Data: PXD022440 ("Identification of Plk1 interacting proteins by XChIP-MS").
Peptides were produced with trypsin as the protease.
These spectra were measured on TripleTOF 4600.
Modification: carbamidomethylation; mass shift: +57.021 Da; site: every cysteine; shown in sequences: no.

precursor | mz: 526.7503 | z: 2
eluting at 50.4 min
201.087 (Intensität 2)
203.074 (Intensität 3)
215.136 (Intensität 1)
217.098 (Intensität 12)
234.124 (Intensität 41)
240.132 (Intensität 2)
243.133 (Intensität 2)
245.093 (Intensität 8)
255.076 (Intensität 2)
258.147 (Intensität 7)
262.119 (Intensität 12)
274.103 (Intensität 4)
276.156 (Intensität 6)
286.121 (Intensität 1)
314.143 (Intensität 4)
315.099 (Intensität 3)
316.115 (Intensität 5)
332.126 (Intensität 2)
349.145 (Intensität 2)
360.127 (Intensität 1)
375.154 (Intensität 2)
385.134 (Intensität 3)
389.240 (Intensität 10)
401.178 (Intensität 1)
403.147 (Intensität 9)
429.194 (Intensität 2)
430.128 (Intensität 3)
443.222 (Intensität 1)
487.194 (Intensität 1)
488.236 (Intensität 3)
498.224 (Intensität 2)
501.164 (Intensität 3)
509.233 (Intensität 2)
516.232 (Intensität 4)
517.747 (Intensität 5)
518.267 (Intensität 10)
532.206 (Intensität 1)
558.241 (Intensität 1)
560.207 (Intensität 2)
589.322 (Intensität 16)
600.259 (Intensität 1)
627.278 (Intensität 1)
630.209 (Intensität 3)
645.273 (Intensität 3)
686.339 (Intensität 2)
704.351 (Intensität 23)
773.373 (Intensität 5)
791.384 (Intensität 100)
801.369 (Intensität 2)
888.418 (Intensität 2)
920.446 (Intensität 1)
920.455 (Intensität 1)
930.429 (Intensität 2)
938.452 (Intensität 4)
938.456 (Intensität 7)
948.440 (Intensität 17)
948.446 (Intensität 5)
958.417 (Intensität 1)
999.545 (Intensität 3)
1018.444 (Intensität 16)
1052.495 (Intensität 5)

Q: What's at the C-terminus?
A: K, lysine.

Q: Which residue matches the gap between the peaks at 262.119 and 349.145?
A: Delta = 87.026; match: serine (S) (residue mass 87.032).

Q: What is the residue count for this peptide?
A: The peptide is 9 residues long.

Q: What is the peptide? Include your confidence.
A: NFSDAELEK
Certainty: confident, 99%
Not ruled out: none close

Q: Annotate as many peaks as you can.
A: internal AE = 201.087, a2 = 234.124, internal EL = 243.133, b2-17 = 245.093, y2-18 = 258.147, b2 = 262.119, internal SDA = 274.103, y2 = 276.156, internal DAE = 316.115, b3-17 = 332.126, b3 = 349.145, y3 = 389.240, internal SDAE = 403.147, p-18^2+ = 517.747, y5 = 589.322, y6-18 = 686.339, y6 = 704.351, y7-18 = 773.373, y7 = 791.384, y8-18 = 920.446, y8 = 938.452, p = 1052.495

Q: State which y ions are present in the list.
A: y2, y3, y5, y6, y7 and y8.